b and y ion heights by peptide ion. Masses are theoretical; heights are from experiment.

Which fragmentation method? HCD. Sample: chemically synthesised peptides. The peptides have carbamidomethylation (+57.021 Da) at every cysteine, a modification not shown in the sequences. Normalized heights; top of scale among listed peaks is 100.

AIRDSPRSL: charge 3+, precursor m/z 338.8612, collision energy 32
    132.102:15 (y1)
    185.128:4 (b2)
    219.134:9 (y2)
    228.632:3 (b4 2+)
    236.648:4 (y4 2+)
    341.230:3 (b3)
    375.235:17 (y3)
    398.725:7 (b7 2+)
    415.728:99 (y7 2+)
    456.257:10 (b4)
    472.270:100 (y8 2+)
    472.288:100 (y4)
    543.289:11 (b5)
    559.320:24 (y5)
    674.347:19 (y6)

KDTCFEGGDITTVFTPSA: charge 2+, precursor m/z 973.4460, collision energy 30
    177.087:8 (y2)
    244.129:2 (b2)
    274.140:100 (y3)
    375.187:21 (y4)
    505.698:2 (b9 2+)
    562.240:4 (b10 2+)
    612.764:3 (b11 2+)
    652.276:2 (b5)
    663.288:2 (b12 2+)
    781.319:5 (b6)
    836.880:4 (b15 2+)
    1010.388:11 (b9)
    1123.472:7 (b10)
    1224.520:3 (b11)
    1325.568:4 (b12)
    1424.636:5 (b13)

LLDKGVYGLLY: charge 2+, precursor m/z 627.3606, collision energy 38
    182.081:100 (y1)
    227.175:19 (b2)
    295.165:61 (y2)
    342.202:11 (b3)
    408.249:1 (y3)
    423.740:2 (b8 2+)
    465.271:1 (y4)
    470.297:10 (b4)
    480.282:3 (b9 2+)
    527.319:20 (b5)
    626.387:27 (b6)
    628.334:4 (y5)
    789.451:9 (b7)
    846.472:77 (b8)
    912.519:1 (y8)
    959.556:45 (b9)
    1027.546:3 (y9)
    1072.640:3 (b10)

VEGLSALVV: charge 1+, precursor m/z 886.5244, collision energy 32
    118.086:1 (y1)
    217.155:14 (y2)
    229.118:32 (b2)
    286.140:82 (b3)
    330.239:2 (y3)
    399.224:29 (b4)
    401.276:1 (y4)
    486.256:9 (b5)
    488.308:1 (y5)
    557.293:100 (b6)
    670.377:63 (b7)
    769.445:10 (b8)
    787.456:1 (y8)

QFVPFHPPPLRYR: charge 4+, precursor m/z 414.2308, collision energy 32
    175.119:13 (y1)
    267.829:2 (y6 3+)
    300.180:6 (y7 3+)
    338.182:2 (y2)
    345.866:12 (y8 3+)
    352.714:8 (y5 2+)
    401.240:50 (y6 2+)
    427.240:10 (y10 3+)
    449.767:100 (y7 2+)
    509.286:2 (y12 3+)
    518.296:14 (y8 2+)
    591.830:4 (y9 2+)
    640.357:9 (y10 2+)
    704.420:9 (y5)
    801.473:8 (y6)
    898.526:4 (y7)